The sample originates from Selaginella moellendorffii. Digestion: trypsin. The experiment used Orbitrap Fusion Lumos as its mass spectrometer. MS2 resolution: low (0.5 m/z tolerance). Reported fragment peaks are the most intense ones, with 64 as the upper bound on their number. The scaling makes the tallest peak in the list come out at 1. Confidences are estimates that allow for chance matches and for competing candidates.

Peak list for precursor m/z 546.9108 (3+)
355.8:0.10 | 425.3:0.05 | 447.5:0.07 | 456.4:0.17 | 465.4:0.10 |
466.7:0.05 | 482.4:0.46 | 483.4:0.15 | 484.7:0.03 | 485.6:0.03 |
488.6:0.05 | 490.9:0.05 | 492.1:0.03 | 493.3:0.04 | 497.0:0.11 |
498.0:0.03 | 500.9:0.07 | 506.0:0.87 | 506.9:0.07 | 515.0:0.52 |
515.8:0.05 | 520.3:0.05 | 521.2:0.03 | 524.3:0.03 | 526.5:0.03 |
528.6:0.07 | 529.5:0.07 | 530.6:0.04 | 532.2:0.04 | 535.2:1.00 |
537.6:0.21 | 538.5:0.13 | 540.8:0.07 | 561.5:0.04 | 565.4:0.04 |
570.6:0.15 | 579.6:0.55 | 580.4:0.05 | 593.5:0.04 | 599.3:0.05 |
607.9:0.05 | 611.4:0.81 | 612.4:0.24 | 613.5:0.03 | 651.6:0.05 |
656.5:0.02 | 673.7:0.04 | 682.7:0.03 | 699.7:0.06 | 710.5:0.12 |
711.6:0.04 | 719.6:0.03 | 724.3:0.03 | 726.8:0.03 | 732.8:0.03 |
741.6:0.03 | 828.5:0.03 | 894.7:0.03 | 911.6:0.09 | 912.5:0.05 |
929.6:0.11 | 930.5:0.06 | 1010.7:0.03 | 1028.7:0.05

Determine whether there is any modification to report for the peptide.
None.

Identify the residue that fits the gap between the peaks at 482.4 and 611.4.
Between the peaks lies a gap of 129.0, matching glutamate (E), for which the residue mass is 129.0.

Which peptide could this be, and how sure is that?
{"NATHAMDSTVEGSYR": "99%"}

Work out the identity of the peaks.
355.8 -> y(6)(2+) | 425.3 -> y(3) | 456.4 -> b(9)-H2O(2+) | 465.4 -> b(9)(2+) or y(4)-NH3 | 482.4 -> y(4) | 483.4 -> y(4) 13C | 506.0 -> b(10)-H2O(2+) | 515.0 -> b(10)(2+) | 570.6 -> b(11)-H2O(2+) | 579.6 -> b(11)(2+) | 611.4 -> y(5) | 612.4 -> y(5) 13C | 710.5 -> y(6) | 711.6 -> y(6) 13C | 741.6 -> b(7) | 828.5 -> b(8) | 911.6 -> b(9)-H2O | 912.5 -> b(9)-H2O 13C | 929.6 -> b(9) | 930.5 -> b(9) 13C | 1028.7 -> b(10)

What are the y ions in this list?
y3, y4, y5 and y6.

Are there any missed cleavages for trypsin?
No.